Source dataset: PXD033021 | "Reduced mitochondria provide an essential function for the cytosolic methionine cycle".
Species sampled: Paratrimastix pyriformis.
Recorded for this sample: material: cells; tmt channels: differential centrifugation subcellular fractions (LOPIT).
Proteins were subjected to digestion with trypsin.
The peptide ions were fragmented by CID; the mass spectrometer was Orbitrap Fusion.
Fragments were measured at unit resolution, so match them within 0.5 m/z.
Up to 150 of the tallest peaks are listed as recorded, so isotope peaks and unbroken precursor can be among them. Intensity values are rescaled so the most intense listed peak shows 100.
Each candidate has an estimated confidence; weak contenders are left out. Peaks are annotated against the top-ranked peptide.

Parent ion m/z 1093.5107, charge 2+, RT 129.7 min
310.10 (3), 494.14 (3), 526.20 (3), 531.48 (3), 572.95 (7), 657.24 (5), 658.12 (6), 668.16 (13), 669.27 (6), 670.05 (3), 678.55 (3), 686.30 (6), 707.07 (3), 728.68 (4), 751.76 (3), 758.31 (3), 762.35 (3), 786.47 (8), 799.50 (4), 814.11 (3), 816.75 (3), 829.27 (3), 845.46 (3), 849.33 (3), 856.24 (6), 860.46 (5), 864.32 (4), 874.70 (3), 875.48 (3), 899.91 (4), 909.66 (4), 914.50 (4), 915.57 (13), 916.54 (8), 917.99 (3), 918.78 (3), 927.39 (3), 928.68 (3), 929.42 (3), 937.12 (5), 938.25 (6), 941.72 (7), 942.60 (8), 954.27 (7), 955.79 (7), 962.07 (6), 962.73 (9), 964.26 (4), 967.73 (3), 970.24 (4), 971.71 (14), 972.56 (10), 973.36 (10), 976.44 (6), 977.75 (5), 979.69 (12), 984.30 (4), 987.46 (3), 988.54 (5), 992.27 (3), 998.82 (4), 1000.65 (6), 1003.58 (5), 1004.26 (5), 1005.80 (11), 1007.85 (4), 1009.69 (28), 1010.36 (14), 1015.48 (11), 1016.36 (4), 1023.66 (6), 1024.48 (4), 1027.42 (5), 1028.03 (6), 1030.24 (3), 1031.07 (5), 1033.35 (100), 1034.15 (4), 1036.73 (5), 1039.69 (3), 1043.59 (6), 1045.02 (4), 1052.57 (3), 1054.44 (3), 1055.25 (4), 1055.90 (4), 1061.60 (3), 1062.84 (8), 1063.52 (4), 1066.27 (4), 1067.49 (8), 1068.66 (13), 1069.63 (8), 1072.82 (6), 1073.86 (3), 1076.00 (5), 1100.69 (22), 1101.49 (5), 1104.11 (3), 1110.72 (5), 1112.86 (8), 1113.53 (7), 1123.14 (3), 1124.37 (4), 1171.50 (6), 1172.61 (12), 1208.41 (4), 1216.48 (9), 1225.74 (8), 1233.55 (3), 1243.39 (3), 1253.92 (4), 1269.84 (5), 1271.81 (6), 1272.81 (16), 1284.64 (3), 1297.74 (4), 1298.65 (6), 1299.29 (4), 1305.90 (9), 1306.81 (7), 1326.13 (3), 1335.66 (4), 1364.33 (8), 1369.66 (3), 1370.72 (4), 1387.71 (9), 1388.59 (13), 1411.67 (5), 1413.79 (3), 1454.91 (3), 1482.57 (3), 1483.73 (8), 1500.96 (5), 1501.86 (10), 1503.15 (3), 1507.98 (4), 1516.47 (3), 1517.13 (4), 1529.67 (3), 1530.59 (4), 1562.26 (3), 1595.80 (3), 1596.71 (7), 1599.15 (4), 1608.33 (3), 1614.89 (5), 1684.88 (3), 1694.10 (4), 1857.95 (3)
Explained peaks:
786.47 y6
915.57 y7 +E
1043.59 y8 +Q
1100.69 y9 +G
1272.81 y11 +TA
1387.71 y12 +D
799.50 b7
914.50 b8 +D
1015.48 b9 +T
1271.81 b12 +AGQ
1369.66 y12-H2O
1370.72 y12-NH3
1483.73 y13-NH3
1068.66 b10-H2O
1501.86 a14
916.54 y7+i
1016.36 b9+i
1069.63 b10-H2O+i
Candidates:
- AC[+57.0215]VLEILDTAGQEEYSTMR 99%
Explained intensity: 17%
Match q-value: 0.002
Protein: Ras-related protein Rap-1 (PAPYR_7758, A0ABQ8UHZ1)
Position in protein: 49-67
Protein's organism: Paratrimastix pyriformis
Measured neutral mass: 2185.007 Da
Residues the ladder does not order: A1-L7, E14-R19